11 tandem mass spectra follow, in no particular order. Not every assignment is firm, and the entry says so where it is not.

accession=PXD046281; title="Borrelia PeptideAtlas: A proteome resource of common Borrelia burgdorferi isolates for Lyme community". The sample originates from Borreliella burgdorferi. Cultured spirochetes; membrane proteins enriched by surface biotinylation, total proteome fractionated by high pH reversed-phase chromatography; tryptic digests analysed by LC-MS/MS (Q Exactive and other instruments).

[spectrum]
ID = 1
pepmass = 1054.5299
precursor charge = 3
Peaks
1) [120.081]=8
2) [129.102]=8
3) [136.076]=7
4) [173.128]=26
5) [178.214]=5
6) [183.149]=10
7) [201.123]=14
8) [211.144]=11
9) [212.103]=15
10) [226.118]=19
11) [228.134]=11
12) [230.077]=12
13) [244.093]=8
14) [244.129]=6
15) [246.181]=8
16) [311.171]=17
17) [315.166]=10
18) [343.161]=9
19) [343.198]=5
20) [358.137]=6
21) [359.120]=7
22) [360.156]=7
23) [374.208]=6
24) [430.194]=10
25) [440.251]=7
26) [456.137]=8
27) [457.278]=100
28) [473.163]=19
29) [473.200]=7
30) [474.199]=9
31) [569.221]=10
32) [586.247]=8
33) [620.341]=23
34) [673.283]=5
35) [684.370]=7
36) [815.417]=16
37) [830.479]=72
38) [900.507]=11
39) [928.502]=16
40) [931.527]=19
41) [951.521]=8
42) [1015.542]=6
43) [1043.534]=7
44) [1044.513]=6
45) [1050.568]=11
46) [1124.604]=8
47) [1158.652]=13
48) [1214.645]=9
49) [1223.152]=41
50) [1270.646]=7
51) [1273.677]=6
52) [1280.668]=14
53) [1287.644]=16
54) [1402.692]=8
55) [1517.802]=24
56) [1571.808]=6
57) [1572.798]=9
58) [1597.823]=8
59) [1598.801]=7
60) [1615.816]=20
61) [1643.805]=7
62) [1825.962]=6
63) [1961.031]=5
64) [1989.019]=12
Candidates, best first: no peptide assigned

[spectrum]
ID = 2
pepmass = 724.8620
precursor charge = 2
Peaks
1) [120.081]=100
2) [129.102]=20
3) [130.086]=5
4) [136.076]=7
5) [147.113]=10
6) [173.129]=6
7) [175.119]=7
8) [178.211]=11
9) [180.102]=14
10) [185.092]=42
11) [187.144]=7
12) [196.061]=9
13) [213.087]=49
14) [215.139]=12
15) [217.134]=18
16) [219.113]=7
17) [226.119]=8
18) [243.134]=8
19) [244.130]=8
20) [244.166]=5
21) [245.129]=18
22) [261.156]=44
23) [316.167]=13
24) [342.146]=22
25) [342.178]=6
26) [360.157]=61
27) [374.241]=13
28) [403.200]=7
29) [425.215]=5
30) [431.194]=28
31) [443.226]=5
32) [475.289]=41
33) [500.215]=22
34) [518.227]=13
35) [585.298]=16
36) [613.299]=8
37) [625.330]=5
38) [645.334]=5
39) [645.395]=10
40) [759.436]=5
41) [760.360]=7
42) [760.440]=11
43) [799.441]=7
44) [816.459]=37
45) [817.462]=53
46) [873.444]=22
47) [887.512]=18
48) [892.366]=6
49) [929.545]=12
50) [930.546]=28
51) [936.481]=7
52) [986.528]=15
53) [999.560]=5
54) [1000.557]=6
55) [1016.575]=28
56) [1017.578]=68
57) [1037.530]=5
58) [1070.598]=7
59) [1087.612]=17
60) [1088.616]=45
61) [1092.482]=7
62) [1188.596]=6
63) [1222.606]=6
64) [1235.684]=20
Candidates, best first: not identified

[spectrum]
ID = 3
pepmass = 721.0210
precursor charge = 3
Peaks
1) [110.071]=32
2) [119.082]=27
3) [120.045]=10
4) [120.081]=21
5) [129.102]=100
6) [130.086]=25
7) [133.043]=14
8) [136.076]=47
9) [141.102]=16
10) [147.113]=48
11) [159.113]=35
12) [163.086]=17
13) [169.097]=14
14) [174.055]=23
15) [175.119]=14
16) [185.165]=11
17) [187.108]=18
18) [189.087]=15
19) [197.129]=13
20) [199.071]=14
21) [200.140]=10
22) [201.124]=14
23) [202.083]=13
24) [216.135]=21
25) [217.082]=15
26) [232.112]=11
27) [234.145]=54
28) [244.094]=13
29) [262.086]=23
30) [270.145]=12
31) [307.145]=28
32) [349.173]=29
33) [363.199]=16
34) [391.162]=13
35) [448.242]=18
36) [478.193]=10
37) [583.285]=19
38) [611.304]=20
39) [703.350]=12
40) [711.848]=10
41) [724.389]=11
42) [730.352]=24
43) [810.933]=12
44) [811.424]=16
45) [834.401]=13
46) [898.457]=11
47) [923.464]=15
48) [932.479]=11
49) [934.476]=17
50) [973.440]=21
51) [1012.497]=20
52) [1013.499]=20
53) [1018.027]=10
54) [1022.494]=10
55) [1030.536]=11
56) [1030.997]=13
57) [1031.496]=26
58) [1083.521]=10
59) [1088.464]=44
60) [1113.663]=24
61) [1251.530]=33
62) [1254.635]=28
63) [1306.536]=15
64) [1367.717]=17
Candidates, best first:
1) VSESNFEINKNSSLYVDSK at M+1 (fairly confident)
Theoretical neutral mass: 2159.0382 Da
Explained intensity: 49%
Identified fragments:
y1	147.113
y2	234.145
y3	349.173
y4	448.242
y5	611.304
y6	724.389
y7	811.424
y8	898.457
y9	1012.497
y11	1254.635
y12	1367.717
y18 2+	1030.997
b2	187.108
y1-H2O	129.102
y1-NH3	130.086
y2-H2O	216.135
b2-H2O	169.097
a2	159.113
int(NFE)	391.162
int(ESNF)	478.193
F immonium	120.081
Y immonium	136.076
y9 iso1	1013.499
y18 2+ iso1	1031.496

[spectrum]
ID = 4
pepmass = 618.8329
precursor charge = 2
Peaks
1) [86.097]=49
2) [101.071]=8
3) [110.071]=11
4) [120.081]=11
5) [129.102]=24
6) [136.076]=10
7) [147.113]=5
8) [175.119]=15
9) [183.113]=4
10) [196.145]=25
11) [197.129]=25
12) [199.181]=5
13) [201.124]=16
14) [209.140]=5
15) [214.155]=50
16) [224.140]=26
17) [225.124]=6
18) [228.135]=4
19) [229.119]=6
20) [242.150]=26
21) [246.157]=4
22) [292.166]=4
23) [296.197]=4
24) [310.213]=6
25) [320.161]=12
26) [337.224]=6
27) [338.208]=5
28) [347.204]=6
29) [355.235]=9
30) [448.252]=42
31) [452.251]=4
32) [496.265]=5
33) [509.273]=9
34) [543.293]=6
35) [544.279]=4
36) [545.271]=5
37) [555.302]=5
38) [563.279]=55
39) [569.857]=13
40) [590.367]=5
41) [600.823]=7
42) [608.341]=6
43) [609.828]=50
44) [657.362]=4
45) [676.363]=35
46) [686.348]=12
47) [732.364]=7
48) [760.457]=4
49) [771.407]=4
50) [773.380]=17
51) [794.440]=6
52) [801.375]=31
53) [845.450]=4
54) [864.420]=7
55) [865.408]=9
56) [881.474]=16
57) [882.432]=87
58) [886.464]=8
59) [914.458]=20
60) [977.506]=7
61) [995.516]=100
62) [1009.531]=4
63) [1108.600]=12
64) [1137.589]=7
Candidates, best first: no peptide assigned

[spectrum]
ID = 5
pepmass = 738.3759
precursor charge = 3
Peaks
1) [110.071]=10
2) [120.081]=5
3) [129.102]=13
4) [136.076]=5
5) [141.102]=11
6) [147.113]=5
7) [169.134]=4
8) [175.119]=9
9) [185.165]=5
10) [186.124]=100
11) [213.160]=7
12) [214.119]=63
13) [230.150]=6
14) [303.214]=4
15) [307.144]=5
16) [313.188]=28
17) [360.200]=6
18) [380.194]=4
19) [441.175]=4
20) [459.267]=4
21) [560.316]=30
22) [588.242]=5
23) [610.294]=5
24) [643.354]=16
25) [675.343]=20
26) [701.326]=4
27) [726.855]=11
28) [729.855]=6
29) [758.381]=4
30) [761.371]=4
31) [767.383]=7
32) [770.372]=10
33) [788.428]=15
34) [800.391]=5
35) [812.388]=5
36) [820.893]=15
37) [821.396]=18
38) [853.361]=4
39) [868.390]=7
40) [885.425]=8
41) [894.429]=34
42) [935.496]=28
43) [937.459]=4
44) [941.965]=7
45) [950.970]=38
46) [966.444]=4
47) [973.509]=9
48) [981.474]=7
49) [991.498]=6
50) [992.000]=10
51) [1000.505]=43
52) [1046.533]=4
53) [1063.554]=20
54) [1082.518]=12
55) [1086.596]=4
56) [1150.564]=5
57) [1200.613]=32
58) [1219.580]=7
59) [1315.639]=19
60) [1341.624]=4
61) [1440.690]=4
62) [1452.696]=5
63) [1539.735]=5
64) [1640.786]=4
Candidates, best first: no confident match

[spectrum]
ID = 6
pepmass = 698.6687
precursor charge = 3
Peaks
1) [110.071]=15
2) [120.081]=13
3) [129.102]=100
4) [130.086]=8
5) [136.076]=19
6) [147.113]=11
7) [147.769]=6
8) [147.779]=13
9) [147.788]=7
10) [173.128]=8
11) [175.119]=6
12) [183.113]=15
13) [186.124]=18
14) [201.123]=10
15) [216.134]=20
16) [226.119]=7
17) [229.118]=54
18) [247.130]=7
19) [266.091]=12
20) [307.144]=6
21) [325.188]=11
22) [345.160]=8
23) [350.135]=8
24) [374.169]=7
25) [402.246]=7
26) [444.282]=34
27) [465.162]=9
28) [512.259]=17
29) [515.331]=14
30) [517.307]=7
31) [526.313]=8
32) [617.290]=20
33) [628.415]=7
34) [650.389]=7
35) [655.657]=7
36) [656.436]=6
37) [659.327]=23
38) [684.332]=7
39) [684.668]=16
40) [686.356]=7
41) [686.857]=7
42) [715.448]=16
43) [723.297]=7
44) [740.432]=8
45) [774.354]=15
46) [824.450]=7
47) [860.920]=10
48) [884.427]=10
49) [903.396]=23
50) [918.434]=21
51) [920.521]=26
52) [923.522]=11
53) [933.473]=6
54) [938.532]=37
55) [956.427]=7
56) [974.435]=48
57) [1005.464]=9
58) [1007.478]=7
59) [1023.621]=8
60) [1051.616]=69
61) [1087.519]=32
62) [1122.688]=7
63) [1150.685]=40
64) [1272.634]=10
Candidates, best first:
1) [Acetyl]-SKDSFDVGKLAEDFGGGGHK at M+1 (confident)
Theoretical neutral mass: 2091.9861 Da
Explained intensity: 38%
Identified fragments:
y1	147.113
y6	512.259
y7	659.327
y8	774.354
y9	903.396
y10	974.435
y11	1087.519
y13	1272.634
y14 2+	686.356
y17 2+	860.920
y18 2+	918.434
y1-H2O	129.102
y1-NH3	130.086
y10-H2O	956.427
int(DSF)	350.135
int(DSFD)	465.162
H immonium	110.071
F immonium	120.081
y14 2+ iso1	686.857

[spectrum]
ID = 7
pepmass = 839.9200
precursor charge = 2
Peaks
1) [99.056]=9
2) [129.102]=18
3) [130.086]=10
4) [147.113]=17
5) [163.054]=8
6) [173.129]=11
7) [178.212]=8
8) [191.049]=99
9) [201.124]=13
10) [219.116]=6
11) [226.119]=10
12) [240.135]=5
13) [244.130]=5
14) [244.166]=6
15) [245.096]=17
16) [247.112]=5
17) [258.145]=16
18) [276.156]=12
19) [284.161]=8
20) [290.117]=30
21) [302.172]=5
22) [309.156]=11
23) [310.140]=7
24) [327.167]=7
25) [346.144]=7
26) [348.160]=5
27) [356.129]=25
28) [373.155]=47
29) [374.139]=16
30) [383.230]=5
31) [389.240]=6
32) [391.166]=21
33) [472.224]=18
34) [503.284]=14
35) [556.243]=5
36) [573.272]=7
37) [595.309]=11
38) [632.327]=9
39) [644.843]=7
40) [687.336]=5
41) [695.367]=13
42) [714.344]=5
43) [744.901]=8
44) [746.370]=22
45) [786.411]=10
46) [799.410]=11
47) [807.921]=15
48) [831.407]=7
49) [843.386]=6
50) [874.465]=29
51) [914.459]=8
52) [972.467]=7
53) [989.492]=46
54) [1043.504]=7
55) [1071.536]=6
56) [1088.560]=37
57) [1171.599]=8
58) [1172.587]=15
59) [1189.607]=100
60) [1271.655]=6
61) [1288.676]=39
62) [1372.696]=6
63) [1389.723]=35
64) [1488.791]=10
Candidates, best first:
1) [Acetyl]-M[Oxidation]VTVTVDKNENLEK at M+1 (confident)
Theoretical neutral mass: 1676.8291 Da
Explained intensity: 55%
Identified fragments:
y1	147.113
y2	276.156
y3	389.240
y4	503.284
y5	632.327
y6	746.370
y7	874.465
y8	989.492
y9	1088.560
y10	1189.607
y10 2+	595.309
y11	1288.676
y11 2+	644.843
y12	1389.723
y12 2+	695.367
y13	1488.791
y13 2+	744.901
y1-H2O	129.102
y1-NH3	130.086
y2-H2O	258.145
y8-NH3	972.467
y9-NH3	1071.536
y10-H2O	1171.599
y10-NH3	1172.587
y11-NH3	1271.655
y12-NH3	1372.696
b8-H2O	914.459
int(VT-CO)	173.129
int(VT)	201.124
int(DK)	244.130
int(TVT-H2O)	284.161
int(TVT)	302.172

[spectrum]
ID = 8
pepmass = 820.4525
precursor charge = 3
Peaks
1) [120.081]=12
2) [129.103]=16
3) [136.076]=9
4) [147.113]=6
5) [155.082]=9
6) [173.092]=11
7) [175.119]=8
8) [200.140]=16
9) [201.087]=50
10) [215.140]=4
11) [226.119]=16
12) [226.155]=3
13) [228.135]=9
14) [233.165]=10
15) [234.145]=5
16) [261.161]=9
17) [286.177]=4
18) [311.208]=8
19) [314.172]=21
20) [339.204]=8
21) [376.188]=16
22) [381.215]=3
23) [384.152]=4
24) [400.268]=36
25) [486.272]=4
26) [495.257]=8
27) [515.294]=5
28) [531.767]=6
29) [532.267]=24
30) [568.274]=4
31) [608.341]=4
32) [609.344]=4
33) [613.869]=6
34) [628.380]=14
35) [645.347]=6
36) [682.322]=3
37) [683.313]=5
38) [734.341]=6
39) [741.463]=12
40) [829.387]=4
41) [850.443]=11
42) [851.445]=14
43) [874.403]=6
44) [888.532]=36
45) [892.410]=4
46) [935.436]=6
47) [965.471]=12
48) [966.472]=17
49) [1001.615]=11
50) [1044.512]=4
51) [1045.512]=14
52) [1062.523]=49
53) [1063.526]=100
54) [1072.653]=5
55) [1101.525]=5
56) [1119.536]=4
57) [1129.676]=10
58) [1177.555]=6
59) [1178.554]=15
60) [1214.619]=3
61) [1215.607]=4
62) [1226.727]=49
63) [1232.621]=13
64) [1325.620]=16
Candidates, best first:
1) NLTGIKDM[Oxidation]ETLPGAIFIIDPKR at M+1 (confident)
Theoretical neutral mass: 2457.3301 Da
Explained intensity: 36%
Identified fragments:
y1	175.119
y3	400.268
y4	515.294
y5	628.380
y6	741.463
y7	888.532
y8	1001.615
y9	1072.653
y10	1129.676
y11	1226.727
y11 2+	613.869
b2	228.135
b10	1119.536
b11	1232.621
b10-H2O	1101.525
b11-H2O	1214.619
b16-H2O 2+	850.443
a2	200.140
int(PGA)	226.119
int(LPGA)	339.204
int(PGAIF)	486.272
F immonium	120.081
b11-H2O iso1	1215.607

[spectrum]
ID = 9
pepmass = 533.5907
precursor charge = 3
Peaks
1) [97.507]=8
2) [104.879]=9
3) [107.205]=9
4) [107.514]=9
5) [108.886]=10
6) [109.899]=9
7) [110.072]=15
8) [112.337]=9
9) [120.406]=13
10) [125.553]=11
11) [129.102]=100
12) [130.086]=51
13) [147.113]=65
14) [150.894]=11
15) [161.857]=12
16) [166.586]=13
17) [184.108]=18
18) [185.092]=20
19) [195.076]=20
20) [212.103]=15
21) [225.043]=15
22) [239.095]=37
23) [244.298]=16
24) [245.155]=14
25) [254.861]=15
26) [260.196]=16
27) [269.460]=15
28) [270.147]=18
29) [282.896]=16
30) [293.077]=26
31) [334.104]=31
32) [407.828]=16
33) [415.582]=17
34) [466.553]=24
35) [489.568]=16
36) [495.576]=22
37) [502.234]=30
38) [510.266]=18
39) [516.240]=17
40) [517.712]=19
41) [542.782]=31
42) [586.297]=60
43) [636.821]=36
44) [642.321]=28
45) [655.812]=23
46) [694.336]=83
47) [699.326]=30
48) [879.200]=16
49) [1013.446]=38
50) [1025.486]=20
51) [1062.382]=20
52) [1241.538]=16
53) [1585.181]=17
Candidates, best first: no peptide assigned

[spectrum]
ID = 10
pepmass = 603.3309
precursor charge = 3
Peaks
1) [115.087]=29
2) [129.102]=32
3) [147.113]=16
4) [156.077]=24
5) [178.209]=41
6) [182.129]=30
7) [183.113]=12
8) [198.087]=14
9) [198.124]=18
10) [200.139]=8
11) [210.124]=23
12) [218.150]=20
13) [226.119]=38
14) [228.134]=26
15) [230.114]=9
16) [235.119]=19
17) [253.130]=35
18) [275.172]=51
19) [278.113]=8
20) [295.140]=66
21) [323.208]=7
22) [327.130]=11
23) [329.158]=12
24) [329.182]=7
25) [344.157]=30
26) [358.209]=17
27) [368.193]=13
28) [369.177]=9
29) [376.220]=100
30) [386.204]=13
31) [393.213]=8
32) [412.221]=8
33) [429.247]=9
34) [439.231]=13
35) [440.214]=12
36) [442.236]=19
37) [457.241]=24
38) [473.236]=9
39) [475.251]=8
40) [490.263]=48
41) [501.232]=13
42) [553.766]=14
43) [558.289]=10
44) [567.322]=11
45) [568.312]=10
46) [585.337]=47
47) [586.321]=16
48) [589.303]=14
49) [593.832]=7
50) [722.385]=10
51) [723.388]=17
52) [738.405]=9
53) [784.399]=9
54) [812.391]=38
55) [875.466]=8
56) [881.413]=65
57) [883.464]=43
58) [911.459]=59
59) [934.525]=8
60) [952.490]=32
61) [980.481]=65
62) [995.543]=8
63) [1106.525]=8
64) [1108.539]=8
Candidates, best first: none found

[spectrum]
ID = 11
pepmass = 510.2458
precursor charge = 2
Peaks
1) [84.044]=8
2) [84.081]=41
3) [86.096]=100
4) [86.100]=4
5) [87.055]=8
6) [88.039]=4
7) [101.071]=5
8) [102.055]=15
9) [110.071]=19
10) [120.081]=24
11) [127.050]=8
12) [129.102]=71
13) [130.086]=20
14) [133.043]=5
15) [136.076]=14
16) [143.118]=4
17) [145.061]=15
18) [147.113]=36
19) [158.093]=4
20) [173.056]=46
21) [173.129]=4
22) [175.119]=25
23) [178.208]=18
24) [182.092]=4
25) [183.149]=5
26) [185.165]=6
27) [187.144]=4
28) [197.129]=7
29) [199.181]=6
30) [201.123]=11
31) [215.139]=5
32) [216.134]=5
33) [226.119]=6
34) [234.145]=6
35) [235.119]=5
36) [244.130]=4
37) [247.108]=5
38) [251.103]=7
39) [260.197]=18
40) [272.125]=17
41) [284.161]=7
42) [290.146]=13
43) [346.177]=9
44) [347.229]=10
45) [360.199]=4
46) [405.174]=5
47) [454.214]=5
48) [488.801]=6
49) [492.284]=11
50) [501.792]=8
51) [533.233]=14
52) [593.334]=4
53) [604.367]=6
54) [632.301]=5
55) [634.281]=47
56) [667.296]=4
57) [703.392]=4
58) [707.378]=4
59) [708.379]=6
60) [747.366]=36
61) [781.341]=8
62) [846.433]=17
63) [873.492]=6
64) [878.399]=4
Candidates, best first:
1) [Acetyl]-EVITNEDR at M+2 (fairly confident)
Theoretical neutral mass: 1016.4775 Da
Explained intensity: 34%
Identified fragments:
y1	175.119
y2	290.146
y4	533.233
y5	634.281
y6	747.366
y7	846.433
y1-NH3	158.093
E-H2O immonium	84.044
L/I immonium	86.096
N immonium	87.055
D immonium	88.039
E immonium	102.055